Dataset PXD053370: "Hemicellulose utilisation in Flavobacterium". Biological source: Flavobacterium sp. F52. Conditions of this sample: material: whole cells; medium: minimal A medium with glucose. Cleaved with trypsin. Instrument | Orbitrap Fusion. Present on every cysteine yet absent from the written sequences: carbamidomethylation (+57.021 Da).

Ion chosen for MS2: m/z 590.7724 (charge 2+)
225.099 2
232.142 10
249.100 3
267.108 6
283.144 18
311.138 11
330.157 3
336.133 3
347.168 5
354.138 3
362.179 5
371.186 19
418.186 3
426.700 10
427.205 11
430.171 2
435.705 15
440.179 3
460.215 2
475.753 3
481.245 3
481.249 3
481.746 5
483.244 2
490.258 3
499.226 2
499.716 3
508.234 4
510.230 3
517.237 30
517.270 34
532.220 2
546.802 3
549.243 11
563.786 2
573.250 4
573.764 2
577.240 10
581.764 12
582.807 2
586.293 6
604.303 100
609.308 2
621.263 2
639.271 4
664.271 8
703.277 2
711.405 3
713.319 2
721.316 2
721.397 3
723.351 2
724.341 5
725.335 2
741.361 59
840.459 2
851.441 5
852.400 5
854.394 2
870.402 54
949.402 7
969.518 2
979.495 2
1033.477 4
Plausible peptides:
1) FYEHSGIDGR (99%)
Chemical formula: C52H73N15O17; Theoretical neutral mass: 1179.5309 Da; Error: -0.5 ppm; Residues whose order the peaks leave open: G6-I7, G9-R10
Fragment ions: 225.099 (internal HS); 232.142 (y2); 249.100 (internal EH-H2O); 267.108 (internal EH); 283.144 (a2); 311.138 (b2); 347.168 (y3); 354.138 (internal EHS); 362.179 (y7-H2O(2+)); 371.186 (y7(2+)); 426.700 (y8-H2O(2+)); 427.205 (y8-H2O(2+) isotope); 430.171 (internal YEH); 435.705 (y8(2+)); 440.179 (b3); 508.234 (y9-H2O(2+)); 517.237 (y9(2+)); 517.270 (y5); 549.243 (a4); 577.240 (b4); 581.764 (parent-H2O(2+)); 586.293 (y6-H2O); 604.303 (y6); 664.271 (b5); 703.277 (b6-H2O); 723.351 (y7-H2O); 724.341 (y7-NH3); 741.361 (y7); 852.400 (y8-H2O); 870.402 (y8); 949.402 (b8); 1033.477 (y9)